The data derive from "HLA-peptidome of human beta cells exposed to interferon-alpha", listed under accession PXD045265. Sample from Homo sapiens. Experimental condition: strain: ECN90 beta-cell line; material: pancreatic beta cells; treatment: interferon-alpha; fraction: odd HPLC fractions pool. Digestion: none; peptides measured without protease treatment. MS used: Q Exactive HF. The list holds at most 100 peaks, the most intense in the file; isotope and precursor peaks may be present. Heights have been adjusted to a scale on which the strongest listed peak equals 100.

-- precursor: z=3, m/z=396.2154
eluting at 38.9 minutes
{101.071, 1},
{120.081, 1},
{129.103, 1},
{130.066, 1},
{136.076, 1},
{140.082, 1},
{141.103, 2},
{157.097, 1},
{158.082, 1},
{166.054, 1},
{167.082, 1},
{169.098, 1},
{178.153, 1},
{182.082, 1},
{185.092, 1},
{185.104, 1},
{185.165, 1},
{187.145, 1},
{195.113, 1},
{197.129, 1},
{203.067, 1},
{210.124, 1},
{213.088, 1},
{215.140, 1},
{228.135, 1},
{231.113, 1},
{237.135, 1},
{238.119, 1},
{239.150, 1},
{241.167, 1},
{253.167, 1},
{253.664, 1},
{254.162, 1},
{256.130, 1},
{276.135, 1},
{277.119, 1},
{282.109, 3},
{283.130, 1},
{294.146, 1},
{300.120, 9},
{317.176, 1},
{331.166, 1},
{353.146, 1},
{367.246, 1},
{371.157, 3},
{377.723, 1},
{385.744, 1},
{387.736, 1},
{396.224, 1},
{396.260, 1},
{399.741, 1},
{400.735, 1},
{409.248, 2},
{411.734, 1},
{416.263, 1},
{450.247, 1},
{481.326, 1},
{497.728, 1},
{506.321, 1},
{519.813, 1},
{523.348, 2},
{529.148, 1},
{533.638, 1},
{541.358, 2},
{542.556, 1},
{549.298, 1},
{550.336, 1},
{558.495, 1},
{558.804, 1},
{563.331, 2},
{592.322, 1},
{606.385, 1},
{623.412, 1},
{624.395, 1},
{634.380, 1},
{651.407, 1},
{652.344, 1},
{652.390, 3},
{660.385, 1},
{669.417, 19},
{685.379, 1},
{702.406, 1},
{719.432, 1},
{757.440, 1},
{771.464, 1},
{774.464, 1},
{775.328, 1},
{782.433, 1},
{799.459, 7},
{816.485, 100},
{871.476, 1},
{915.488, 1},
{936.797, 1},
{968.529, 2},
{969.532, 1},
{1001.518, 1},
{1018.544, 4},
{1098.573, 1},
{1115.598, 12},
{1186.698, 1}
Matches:
- APSDPRLRQF, probability 90%
Modifications: none; Formula: C52H83N17O15; Calculated monoisotopic mass: 1185.6255 Da; Precursor error: -0.9 ppm; Explained intensity: 76%; Organism: Homo sapiens; Precursor neutral mass: 1185.624 Da; Order taken from the database: Q9-F10
What each peak is: 101.071: Q immonium, 120.081: F immonium, 141.103: a2+, 157.097: internal PS-CO, 167.082: internal PS-H2O, 169.098: b2+, 185.092: internal PS, 203.067: internal SD, 213.088: internal DP, 228.135: a3+, 238.119: b3-H2O+, 254.162: internal PR, 256.130: b3+, 276.135: y2-H2O+, 277.119: y2-NH3+, 282.109: internal PSD-H2O, 294.146: y2+, 300.120: internal PSD, 353.146: b4-H2O+, 367.246: internal PRL, 371.157: b4+, 450.247: y3+, 523.348: internal PRLR, 549.298: y9-H2O++, 563.331: y4+, 651.407: internal PRLRQ, 702.406: y5-NH3+, 719.432: y5+, 799.459: y6-NH3+, 816.485: y6+, 1001.518: y8-NH3+, 1018.544: y8+, 1098.573: y9-NH3+, 1115.598: y9+